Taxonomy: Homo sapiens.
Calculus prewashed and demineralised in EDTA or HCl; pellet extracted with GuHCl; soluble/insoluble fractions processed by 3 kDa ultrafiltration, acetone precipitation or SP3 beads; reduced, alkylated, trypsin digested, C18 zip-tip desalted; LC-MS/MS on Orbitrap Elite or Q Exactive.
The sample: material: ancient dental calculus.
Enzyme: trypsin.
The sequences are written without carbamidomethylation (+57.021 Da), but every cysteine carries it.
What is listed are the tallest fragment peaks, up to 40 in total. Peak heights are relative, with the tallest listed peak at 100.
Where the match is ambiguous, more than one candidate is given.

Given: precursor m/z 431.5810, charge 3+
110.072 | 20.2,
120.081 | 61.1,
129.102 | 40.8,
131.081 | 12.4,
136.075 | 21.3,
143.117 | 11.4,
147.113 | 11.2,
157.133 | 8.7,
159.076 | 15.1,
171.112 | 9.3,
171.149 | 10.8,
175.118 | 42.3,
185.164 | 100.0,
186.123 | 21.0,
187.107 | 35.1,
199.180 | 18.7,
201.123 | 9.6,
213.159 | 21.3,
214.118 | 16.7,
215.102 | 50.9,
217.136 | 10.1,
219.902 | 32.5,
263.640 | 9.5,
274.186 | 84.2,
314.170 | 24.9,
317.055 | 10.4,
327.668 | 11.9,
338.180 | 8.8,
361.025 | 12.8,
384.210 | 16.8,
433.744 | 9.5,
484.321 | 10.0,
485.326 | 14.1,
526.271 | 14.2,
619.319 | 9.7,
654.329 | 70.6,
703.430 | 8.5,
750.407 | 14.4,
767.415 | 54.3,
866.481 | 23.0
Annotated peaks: 175.12 [y1], 274.19 [y2], 526.27 [y4], 263.64 [y4^2], 654.33 [y6], 327.67 [y6^2], 767.42 [y7], 384.21 [y7^2], 866.48 [y8], 433.74 [y8^2], 213.16 [b2], 185.16 [a2], 143.12 [internal-LG-28], 171.11 [internal-LG], 187.11 [internal-VN[+0.9840]-28], 215.10 [internal-VN[+0.9840]], 314.17 [internal-VN[+0.9840]V], 110.07 [imm. H]
Best match: LVN[+0.9840]VVLGAHN[+0.9840]VR [0.95]
Mods: deamidation on N3 and deamidation on N10 | Chemical formula: C57H97N17O17 | Theoretical neutral mass: 1291.7248 Da | Precursor mass error: -2.8 ppm | Matched intensity: 62% | From protein: Myeloblastin (PRTN3, P24158) | Protein's organism: Homo sapiens | Precursor neutral mass: 1291.721 Da | Order not shown by the fragments: L1-V2, N3-V4, G7-A8, H9-N10